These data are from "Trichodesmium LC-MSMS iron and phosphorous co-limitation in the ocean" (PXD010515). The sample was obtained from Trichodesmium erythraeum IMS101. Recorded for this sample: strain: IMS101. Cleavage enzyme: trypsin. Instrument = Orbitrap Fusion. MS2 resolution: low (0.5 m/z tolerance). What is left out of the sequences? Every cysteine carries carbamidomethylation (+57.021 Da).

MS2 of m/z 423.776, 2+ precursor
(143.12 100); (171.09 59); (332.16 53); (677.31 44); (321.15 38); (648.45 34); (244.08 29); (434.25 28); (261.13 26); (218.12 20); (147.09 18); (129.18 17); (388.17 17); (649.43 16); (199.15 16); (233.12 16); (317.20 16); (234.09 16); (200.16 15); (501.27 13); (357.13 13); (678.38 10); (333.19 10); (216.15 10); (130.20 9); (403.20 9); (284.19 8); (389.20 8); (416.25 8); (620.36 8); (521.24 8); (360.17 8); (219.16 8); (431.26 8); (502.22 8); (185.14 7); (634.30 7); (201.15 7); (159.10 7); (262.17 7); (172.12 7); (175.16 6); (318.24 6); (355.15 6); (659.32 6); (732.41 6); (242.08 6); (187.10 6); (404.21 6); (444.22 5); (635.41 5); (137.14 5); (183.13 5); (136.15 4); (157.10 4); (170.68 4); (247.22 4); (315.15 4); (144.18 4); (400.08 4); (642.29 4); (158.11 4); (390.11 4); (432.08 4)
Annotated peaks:
147.09	y1 +K
218.12	y2 +A
317.20	y3 +V
388.17	y4 +A
501.27	y5 +L
648.45	y6 +F
199.15	b2 +VV
171.09	a2
431.26	a4
649.43	y6 iso1
Best candidate: VVFLAVAK (99%)
Calculated monoisotopic mass: 845.5375 Da | Backbone bonds with an ion: 6 of 7 | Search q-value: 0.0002 | Protein: ORC1/DEAH AAA+ ATPase domain-containing protein (Tery_1783, Q114N2) | Position in protein: 299-306